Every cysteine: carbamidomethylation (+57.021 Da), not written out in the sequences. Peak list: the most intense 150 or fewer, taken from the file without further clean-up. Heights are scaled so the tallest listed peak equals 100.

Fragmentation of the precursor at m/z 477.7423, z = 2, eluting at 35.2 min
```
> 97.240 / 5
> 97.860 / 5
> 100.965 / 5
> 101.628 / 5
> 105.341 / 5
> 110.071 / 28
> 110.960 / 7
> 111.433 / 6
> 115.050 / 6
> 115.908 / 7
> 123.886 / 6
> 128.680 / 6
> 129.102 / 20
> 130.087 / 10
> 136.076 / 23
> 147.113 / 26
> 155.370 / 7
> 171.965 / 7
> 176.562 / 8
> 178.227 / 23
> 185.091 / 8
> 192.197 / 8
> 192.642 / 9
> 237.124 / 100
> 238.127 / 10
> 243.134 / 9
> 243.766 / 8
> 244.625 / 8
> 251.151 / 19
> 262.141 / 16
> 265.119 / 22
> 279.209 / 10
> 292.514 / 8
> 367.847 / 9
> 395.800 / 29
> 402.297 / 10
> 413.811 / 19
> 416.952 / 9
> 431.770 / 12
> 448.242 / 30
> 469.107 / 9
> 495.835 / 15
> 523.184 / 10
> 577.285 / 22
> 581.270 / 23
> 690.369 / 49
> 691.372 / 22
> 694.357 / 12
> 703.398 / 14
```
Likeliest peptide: TYIESVDK (0.99)
Formula: C42H67N9O16 | Monoisotopic mass: 953.4706 Da | Mass error: -0.6 ppm | Matched intensity: 48% | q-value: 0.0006 | Source protein: Dynein heavy chain, putative (PBANKA_0507300, A0A509AIQ6) | Residues: 826-833 | Taxon: Plasmodium berghei | Residues the ladder does not order: T1-Y2, S5-V6
Marked peaks: {"129.10": "y1-18", "130.09": "y1-17", "136.08": "imm. Y", "147.11": "y1", "237.12": "a2", "238.13": "a2 M+1", "243.13": "int(IE)", "262.14": "y2", "265.12": "b2", "448.24": "y4", "577.29": "y5", "690.37": "y6", "691.37": "y6 M+1"}

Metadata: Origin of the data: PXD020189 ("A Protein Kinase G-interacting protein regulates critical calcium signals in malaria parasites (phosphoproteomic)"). Species sampled: Plasmodium berghei ANKA. The sample: strain: ANKA. Digestion was done with trypsin. Measured on Orbitrap Fusion Lumos.